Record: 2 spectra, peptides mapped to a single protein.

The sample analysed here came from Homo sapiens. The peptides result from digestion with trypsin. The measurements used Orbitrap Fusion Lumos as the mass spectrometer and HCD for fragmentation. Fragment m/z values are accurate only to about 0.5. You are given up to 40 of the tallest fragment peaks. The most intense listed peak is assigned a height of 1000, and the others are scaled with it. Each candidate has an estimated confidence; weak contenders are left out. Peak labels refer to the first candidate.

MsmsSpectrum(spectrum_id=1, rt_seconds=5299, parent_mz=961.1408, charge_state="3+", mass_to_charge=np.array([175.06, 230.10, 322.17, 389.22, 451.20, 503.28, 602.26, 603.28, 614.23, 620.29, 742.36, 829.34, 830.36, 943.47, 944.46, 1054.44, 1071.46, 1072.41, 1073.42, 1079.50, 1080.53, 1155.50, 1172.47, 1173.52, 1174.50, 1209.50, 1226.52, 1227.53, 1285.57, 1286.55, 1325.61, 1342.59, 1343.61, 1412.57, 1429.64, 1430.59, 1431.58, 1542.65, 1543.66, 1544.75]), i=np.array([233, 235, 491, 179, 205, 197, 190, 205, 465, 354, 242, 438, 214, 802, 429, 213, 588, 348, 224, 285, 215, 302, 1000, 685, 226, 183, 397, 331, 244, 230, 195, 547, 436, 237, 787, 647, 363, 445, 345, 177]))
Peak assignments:
175.06: y1
322.17: y2
451.20: y3
614.23: y4
742.36: y5
829.34: y6
943.47: y7
1071.46: y8
1172.47: y9
1285.57: y10
1342.59: y11
1429.64: y12
1542.65: y13
620.29: b6
1079.50: b10
1226.52: b11
1054.44: y8-NH3
1155.50: y9-NH3
1325.61: y11-NH3
1412.57: y12-NH3
389.22: b4-H2O
503.28: b5-H2O
602.26: b6-H2O
603.28: b6-NH3
1209.50: b11-NH3
830.36: y6 M+1
944.46: y7 M+1
1072.41: y8 M+1
1080.53: b10 M+1
1173.52: y9 M+1
1227.53: b11 M+1
1286.55: y10 M+1
1343.61: y11 M+1
1430.59: y12 M+1
1543.66: y13 M+1
Assignment: ASFTNVTETQFIISGLTQNSQYEFR
Match confidence: firm, 99%

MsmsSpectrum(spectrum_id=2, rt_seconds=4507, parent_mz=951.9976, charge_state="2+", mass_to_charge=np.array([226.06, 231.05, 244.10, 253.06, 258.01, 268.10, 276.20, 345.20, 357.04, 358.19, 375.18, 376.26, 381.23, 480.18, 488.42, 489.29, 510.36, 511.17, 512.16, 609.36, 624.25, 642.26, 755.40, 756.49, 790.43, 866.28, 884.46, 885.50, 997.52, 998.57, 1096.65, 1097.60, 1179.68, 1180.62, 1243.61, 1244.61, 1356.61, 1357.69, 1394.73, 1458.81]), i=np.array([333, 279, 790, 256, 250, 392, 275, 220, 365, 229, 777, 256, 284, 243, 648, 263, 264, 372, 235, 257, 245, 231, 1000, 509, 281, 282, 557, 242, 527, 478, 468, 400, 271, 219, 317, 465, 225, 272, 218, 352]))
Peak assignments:
276.20: y2
375.18: y3
488.42: y4
755.40: y7
884.46: y8
997.52: y9
1096.65: y10
1243.61: y11
1356.61: y12
244.10: b2
226.06: b2-H2O
357.04: b3-H2O
642.26: b6-H2O
790.43: b7-NH3
376.26: y3 M+1
489.29: y4 M+1
756.49: y7 M+1
885.50: y8 M+1
1097.60: y10 M+1
Assignment: ENMATLM[+15.9949]VLEPAVIVEK
Match confidence: firm, 98%

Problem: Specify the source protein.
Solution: Titin (TTN, Q8WZ42).